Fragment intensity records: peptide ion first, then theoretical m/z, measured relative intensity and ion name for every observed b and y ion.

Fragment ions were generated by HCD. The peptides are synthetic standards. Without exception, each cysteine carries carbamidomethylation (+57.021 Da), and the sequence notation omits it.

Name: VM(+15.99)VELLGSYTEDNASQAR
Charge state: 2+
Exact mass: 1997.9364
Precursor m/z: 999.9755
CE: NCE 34
x=175.119 y=267 "y1" / x=246.156 y=53 "y2" / x=247.111 y=1000 "b2" / x=346.180 y=302 "b3" / x=374.215 y=51 "y3" /
x=461.247 y=107 "y4" / x=475.222 y=217 "b4" / x=532.284 y=73 "y5" / x=588.306 y=71 "b5" / x=646.327 y=644 "y6" /
x=761.354 y=166 "y7" / x=890.396 y=115 "y8" / x=991.444 y=282 "y9" / x=1154.507 y=236 "y10" / x=1241.539 y=246 "y11" /
x=1298.561 y=941 "y12" / x=1411.645 y=459 "y13" / x=1524.729 y=229 "y14" / x=1653.771 y=118 "y15" / x=1752.840 y=58 "y16"
$$$$

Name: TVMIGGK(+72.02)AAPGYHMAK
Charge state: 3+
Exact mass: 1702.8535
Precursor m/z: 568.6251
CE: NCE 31
x=147.113 y=427 "y1" / x=201.123 y=1000 "b2" / x=218.150 y=283 "y2" / x=332.164 y=181 "b3" / x=349.190 y=174 "y3" /
x=353.671 y=31 "y6(2+)" / x=380.207 y=135 "b7(2+)" / x=402.197 y=327 "y7(2+)" / x=437.716 y=13 "y8(2+)" / x=445.248 y=24 "b4" /
x=486.249 y=144 "y4" / x=502.269 y=13 "b5" / x=559.291 y=475 "b6" / x=630.314 y=221 "y12(2+)" / x=649.313 y=141 "y5" /
x=686.856 y=19 "y13(2+)" / x=706.334 y=197 "y6" / x=743.863 y=22 "b14(2+)" / x=752.376 y=90 "y14(2+)" / x=779.381 y=41 "b15(2+)" /
x=803.387 y=871 "y7" / x=874.424 y=551 "y8" / x=945.461 y=420 "y9" / x=1145.577 y=12 "y10" / x=1202.599 y=97 "y11" /
x=1259.620 y=172 "y12" / x=1372.704 y=7 "y13"
$$$$

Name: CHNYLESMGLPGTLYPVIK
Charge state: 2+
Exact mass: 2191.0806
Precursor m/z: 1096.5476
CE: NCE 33
x=147.113 y=114 "y1" / x=260.197 y=322 "y2" / x=298.097 y=907 "b2" / x=359.265 y=52 "y3" / x=412.140 y=495 "b3" /
x=456.318 y=1000 "y4" / x=575.203 y=334 "b4" / x=619.381 y=194 "y5" / x=688.287 y=225 "b5" / x=732.465 y=42 "y6" /
x=817.330 y=209 "b6" / x=904.362 y=109 "b7" / x=987.587 y=435 "y9" / x=1035.402 y=67 "b8" / x=1092.424 y=211 "b9" /
x=1100.671 y=35 "y10" / x=1157.693 y=122 "y11" / x=1205.508 y=382 "b10" / x=1288.733 y=64 "y12" / x=1375.765 y=121 "y13" /
x=1504.808 y=87 "y14" / x=1617.892 y=27 "y15" / x=1736.777 y=37 "b15"
$$$$

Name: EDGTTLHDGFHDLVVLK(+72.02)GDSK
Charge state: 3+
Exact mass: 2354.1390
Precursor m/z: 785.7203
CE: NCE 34
x=147.113 y=641 "y1" / x=234.145 y=886 "y2" / x=245.077 y=319 "b2" / x=349.172 y=133 "y3" / x=406.193 y=548 "y4" /
x=605.760 y=122 "b11(2+)" / x=606.309 y=564 "y5" / x=641.854 y=261 "y11(2+)" / x=663.273 y=897 "b12(2+)" / x=719.393 y=835 "y6" /
x=719.815 y=412 "b13(2+)" / x=754.337 y=94 "b7" / x=769.350 y=222 "b14(2+)" / x=818.462 y=1000 "y7" / x=818.884 y=88 "b15(2+)" /
x=869.942 y=453 "y15(2+)" / x=917.530 y=559 "y8" / x=977.007 y=165 "y17(2+)" / x=1030.614 y=365 "y9" / x=1056.042 y=232 "y19(2+)" /
x=1073.453 y=254 "b10" / x=1113.556 y=125 "y20(2+)" / x=1145.641 y=383 "y10" / x=1282.700 y=161 "y11" / x=1486.790 y=119 "y13"
$$$$

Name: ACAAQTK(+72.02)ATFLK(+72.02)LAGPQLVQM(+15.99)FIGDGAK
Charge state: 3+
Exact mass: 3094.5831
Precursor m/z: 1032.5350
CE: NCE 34
x=147.113 y=199 "y1" / x=275.171 y=306 "y3" / x=390.198 y=96 "y4" / x=447.220 y=1000 "y5" / x=560.304 y=208 "y6" /
x=707.372 y=211 "y7" / x=710.369 y=110 "y13(2+)" / x=854.408 y=212 "y8" / x=982.466 y=283 "y9" / x=1081.535 y=140 "y10" /
x=1194.619 y=199 "y11" / x=1419.730 y=190 "y13" / x=1476.752 y=172 "y14" / x=1547.789 y=135 "y15" / x=1619.846 y=142 "b14"
$$$$

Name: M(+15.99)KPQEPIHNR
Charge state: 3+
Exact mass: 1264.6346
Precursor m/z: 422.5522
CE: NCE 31
x=175.119 y=86 "y1" / x=187.099 y=29 "b3(2+)" / x=213.614 y=162 "y3(2+)" / x=276.138 y=253 "b2" / x=289.162 y=107 "y2" /
x=315.649 y=119 "b5(2+)" / x=318.682 y=266 "y5(2+)" / x=373.190 y=32 "b3" / x=426.221 y=439 "y3" / x=495.759 y=1000 "y8(2+)" /
x=539.305 y=125 "y4" / x=559.807 y=77 "y9(2+)" / x=630.292 y=149 "b5" / x=636.358 y=658 "y5" / x=765.400 y=327 "y6" /
x=893.459 y=56 "y7" / x=990.512 y=36 "y8"
$$$$

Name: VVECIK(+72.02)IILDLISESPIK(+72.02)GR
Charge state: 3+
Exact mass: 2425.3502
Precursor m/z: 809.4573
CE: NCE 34
x=175.119 y=161 "y1" / x=199.144 y=132 "b2" / x=232.140 y=106 "y2" / x=321.700 y=103 "y5(2+)" / x=328.187 y=186 "b3" /
x=365.216 y=35 "y6(2+)" / x=432.257 y=99 "y3" / x=545.341 y=61 "y4" / x=586.338 y=41 "y10(2+)" / x=642.393 y=551 "y5" /
x=729.425 y=545 "y6" / x=858.468 y=255 "y7" / x=913.535 y=49 "y15(2+)" / x=945.500 y=1000 "y8" / x=1058.584 y=263 "y9" /
x=1171.668 y=53 "y10" / x=1286.695 y=72 "y11" / x=1399.779 y=42 "y12" / x=1512.863 y=26 "y13"
$$$$

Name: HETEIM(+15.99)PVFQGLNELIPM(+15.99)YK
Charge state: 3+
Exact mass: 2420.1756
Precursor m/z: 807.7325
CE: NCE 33
x=147.113 y=63 "y1" / x=267.109 y=104 "b2" / x=305.645 y=21 "b5(2+)" / x=310.176 y=90 "y2" / x=368.156 y=36 "b3" /
x=379.163 y=153 "b6(2+)" / x=427.689 y=15 "b7(2+)" / x=457.212 y=45 "y3" / x=477.223 y=42 "b8(2+)" / x=497.199 y=95 "b4" /
x=550.758 y=10 "b9(2+)" / x=554.264 y=1000 "y4" / x=610.283 y=282 "b5" / x=643.298 y=112 "b11(2+)" / x=667.348 y=120 "y5" /
x=699.840 y=8 "b12(2+)" / x=757.319 y=713 "b6" / x=780.432 y=65 "y6" / x=821.383 y=74 "b14(2+)" / x=854.371 y=9 "b7" /
x=909.475 y=40 "y7" / x=953.440 y=200 "b8" / x=1023.518 y=82 "y8" / x=1100.508 y=78 "b9" / x=1136.602 y=24 "y9" /
x=1193.623 y=56 "y10" / x=1228.567 y=60 "b10" / x=1285.588 y=90 "b11" / x=1321.682 y=23 "y11" / x=1398.672 y=17 "b12" /
x=1468.750 y=40 "y12"
$$$$

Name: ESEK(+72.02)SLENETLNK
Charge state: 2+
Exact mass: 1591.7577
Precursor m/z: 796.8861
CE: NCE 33
x=147.113 y=235 "y1" / x=217.082 y=99 "b2" / x=261.156 y=404 "y2" / x=374.240 y=206 "y3" / x=475.287 y=269 "y4" /
x=546.241 y=36 "b4" / x=604.330 y=146 "y5" / x=718.373 y=351 "y6" / x=847.416 y=442 "y7" / x=960.500 y=558 "y8" /
x=1047.532 y=1000 "y9" / x=1247.648 y=179 "y10" / x=1376.690 y=81 "y11"
$$$$

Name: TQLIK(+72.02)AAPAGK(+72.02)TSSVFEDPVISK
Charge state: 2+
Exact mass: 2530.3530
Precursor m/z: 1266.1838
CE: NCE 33
x=147.113 y=63 "y1" / x=230.114 y=996 "b2" / x=234.145 y=93 "y2" / x=343.198 y=1000 "b3" / x=347.229 y=324 "y3" /
x=456.282 y=217 "b4" / x=543.350 y=752 "y5" / x=658.377 y=161 "y6" / x=727.435 y=131 "b6" / x=934.488 y=244 "y8" /
x=1207.620 y=120 "y11" / x=1308.668 y=173 "y12" / x=1565.806 y=104 "y14" / x=1733.896 y=488 "y16" / x=1804.933 y=125 "y17" /
x=1875.970 y=84 "y18"
$$$$